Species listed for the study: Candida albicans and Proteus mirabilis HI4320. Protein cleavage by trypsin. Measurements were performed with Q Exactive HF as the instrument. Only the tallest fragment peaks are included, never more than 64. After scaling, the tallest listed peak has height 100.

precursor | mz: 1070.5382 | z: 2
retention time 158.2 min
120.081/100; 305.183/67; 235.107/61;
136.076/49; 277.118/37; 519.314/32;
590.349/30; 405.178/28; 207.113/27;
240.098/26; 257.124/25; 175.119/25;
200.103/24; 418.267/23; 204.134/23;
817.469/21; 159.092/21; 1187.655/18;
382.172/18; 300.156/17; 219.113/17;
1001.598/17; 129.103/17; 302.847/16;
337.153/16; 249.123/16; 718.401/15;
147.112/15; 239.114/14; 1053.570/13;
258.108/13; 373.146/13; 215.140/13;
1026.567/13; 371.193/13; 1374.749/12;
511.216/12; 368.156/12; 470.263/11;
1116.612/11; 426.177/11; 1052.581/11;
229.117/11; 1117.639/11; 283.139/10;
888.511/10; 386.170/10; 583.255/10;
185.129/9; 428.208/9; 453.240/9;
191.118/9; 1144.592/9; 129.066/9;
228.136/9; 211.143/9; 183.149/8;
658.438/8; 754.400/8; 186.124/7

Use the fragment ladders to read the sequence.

Given a precursor m/z of 1070.5382 and a charge of 2+, the neutral mass equals 2139.062 Da.

y series from the C-terminal end, starting value H2O + H+ (19.018):
y1 147.112: +128.094 = K
y2 204.134: +57.022 = G
y3 305.183: +101.049 = T
y4 418.267: +113.084 = L/I
y5 519.314: +101.047 = T
y6 590.349: +71.035 = A
y7 718.401: +128.052 = Q
y8 817.469: +99.068 = V
y9 888.511: +71.042 = A
y10 1001.598: +113.087 = L/I
y11 1116.612: +115.014 = D
y12 1187.655: +71.043 = A
Subtracting the last y ion from MH+: 952.41 = a gap of unknown composition

b ladder from the N-terminus, baseline proton = 1.007:
b2 235.107: +234.100 = possibly A + Y, or F + S, or H + P
b3 382.172: +147.065 = F
b4 511.216: +129.044 = E

Joining the ladders at b 511.216 and y 1187.655: 442.21 = a gap of unknown composition

Reading, N- to C-terminus: {234.100}FE{442.21}ADLAVQATLTGK (unresolved stretches are given as masses). Read L as L or I.

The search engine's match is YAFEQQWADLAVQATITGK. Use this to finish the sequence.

YA weighs 234.100, for the gap of 234.100.
QQW weighs 442.196, for the gap of 442.21.
Calculated mass 2139.064 Da; observed 2139.062 Da.

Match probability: 99%
Peaks accounted for:
120.081: imm F
129.103: y1-H2O
136.076: imm Y
147.112: y1
159.092: imm W
185.129: internal-LA
186.124: y2-H2O
191.118: internal-AF-CO
200.103: internal-QA
204.134: y2
207.113: a2
215.140: internal-TI
219.113: internal-AF
229.117: internal-DL
235.107: b2
240.098: internal-EQ-H2O
249.123: internal-FE-CO
257.124: internal-QQ
258.108: internal-EQ
277.118: internal-FE
300.156: internal-ADL
305.183: y3
371.193: internal-ADLA
382.172: b3
405.178: internal-FEQ
418.267: y4
511.216: b4
519.314: y5
590.349: y6
718.401: y7
817.469: y8
888.511: y9
1001.598: y10
1116.612: y11
1187.655: y12